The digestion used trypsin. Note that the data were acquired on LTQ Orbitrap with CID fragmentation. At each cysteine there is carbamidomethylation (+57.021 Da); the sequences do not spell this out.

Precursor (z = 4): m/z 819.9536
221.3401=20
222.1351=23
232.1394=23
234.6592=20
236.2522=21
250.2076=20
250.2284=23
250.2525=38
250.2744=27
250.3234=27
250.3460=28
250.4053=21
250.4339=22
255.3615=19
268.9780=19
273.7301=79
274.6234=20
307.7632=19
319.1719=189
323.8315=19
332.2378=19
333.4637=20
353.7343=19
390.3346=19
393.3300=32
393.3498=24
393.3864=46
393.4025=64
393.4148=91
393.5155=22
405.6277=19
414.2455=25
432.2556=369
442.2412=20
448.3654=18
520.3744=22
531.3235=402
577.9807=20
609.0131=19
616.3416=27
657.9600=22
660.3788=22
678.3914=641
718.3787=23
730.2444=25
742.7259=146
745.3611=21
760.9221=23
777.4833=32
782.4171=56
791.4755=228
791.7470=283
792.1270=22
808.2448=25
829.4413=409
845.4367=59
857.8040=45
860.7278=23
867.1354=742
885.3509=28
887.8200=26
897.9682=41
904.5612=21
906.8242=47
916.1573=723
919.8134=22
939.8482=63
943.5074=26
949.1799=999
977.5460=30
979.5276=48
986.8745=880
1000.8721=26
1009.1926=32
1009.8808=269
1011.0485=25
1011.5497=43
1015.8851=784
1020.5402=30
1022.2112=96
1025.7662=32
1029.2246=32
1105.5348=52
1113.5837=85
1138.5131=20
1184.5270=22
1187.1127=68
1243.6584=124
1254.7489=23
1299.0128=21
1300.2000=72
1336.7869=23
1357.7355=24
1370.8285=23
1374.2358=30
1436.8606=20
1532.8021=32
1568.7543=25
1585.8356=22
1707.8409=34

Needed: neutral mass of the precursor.
By the relation M = (m/z − 1.00728) × 4, M is 3275.785 Da.

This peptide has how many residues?
It contains 29 residues.

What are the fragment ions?
y2+ at 232.1394 | y3+ at 319.1719 | y4+ at 432.2556 | y5+ at 531.3235 | y6+ at 678.3914 | y7+ at 791.4755 | y8+ at 904.5612 | y16++ at 897.9682 | y18++ at 1011.0485 | y24+++ at 887.8200 | y26+++ at 979.5276 | y27+++ at 1022.2112 | b5+ at 616.3416 | b20++ at 1113.5837 | b20+++ at 742.7259 | b21++ at 1187.1127 | b21+++ at 791.7470 | b22++ at 1243.6584 | b22+++ at 829.4413 | b23++ at 1300.2000 | b23+++ at 867.1354 | b24+++ at 916.1573 | b25+++ at 949.1799 | b26+++ at 986.8745 | b27+++ at 1015.8851 | y4-H2O+ at 414.2455 | y6-H2O+ at 660.3788 | b18-H2O++ at 1011.5497

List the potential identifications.
- IVQFQSKPNTILLPHHADADFLLFVLSGR: 0.98

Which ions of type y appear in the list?
y2, y3, y4, y5, y6, y7, y8, y16, y18, y24, y26 and y27.

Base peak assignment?
m/z 949.1799 is identified as b25+++, representing the first 25 residues (IVQFQSKPNTILLPHHADADFLLFV), charge 3+.

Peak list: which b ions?
b5, b20, b21, b22, b23, b24, b25, b26 and b27.